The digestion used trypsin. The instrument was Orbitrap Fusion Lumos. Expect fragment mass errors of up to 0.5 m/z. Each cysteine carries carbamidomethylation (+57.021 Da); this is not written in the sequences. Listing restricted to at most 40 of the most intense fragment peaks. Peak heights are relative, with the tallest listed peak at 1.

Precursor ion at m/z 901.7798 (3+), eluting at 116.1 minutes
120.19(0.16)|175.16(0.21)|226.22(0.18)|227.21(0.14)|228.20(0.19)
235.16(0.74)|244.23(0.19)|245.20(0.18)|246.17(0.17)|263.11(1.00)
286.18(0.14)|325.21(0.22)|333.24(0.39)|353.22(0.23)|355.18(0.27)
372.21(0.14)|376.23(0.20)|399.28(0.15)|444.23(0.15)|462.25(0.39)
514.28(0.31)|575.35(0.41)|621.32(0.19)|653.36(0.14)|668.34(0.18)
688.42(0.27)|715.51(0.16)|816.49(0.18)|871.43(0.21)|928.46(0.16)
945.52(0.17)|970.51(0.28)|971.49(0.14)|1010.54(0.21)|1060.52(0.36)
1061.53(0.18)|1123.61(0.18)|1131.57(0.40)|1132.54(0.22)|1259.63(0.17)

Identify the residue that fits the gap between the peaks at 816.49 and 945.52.
Difference 129.03, in line with glutamate (E) (residue mass 129.04).

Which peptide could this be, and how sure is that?
DFLPGMLDATAGGVVQADEQLLESAR
Confidence: 0.99

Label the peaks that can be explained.
175.16 (y1 +R) | 246.17 (y2 +A) | 333.24 (y3 +S) | 462.25 (y4 +E) | 575.35 (y5 +L) | 688.42 (y6 +L) | 816.49 (y7 +Q) | 945.52 (y8 +E) | 1060.52 (y9 +D) | 1131.57 (y10 +A) | 1259.63 (y11 +Q) | 263.11 (b2 +DF) | 376.23 (b3 +L) | 228.20 (y2-18) | 444.23 (y4-18) | 928.46 (y8-17) | 235.16 (a2) | 120.19 (Imm-F)

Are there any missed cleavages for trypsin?
No site was missed.

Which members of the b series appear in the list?
b2 and b3.